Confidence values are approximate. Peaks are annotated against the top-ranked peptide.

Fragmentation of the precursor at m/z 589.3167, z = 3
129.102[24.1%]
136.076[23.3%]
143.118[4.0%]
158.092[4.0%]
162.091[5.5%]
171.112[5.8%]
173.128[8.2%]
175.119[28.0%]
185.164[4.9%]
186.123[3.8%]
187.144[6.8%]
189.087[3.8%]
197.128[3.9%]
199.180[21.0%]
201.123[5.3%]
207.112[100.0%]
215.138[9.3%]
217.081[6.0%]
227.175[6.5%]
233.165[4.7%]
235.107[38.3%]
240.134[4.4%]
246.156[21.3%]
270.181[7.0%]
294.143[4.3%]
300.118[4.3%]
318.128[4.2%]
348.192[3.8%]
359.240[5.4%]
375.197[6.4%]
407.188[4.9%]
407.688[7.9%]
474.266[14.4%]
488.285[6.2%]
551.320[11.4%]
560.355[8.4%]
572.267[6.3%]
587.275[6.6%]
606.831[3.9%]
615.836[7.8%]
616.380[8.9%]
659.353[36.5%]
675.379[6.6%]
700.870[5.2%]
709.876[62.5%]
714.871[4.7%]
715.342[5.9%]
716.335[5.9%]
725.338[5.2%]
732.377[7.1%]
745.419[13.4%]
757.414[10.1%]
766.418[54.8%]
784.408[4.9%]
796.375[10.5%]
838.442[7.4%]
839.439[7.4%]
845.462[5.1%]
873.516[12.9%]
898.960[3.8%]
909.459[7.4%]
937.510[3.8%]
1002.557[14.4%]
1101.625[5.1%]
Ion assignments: 175.119 (y1); 246.156 (y2); 359.240 (y3); 488.285 (y4); 616.380 (y5); 745.419 (y6); 873.516 (y7); 1002.557 (y8); 1101.625 (y9); 551.320 (y9++); 615.836 (y10++); 659.353 (y11++); 709.876 (y12++); 766.418 (y13++); 235.107 (b2); 348.192 (b3); 158.092 (y1-NH3); 606.831 (y10-H2O++); 700.870 (y12-H2O++); 757.414 (y13-H2O++); 207.112 (a2); 187.144 (internal-LT-CO); 189.087 (internal-TS); 197.128 (internal-LT-H2O); 215.138 (internal-LT); 217.081 (internal-SE); 300.118 (internal-TSE-H2O); 318.128 (internal-TSE)
ID: SFLTSEVEKEKELAR
Probability correct: 99%
PTMs: none; Formula: C77H128N20O27; Theoretical neutral mass: 1764.9258 Da; Mass error: +1.4 ppm; Explained intensity: 64%; Cleavages seen: 13 of 14; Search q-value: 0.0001; Neutral mass: 1764.928 Da

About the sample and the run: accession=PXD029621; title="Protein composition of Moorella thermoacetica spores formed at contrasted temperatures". Organism of origin: Moorella thermoacetica ATCC 39073. Spores lysed by bead beating, proteins given a short SDS-PAGE migration and in-gel trypsin digestion; nanoLC C18 75-min gradient on a Q Exactive Plus, data-dependent HCD, label-free spectral counting. Conditions of this sample: strain: ATCC 39073; material: spores; treatment: sporulation at 55 °C; medium: meat liver agar; extract: total spore protein extract. Proteolytic enzyme: trypsin. These are HCD spectra acquired on Exactive Plus.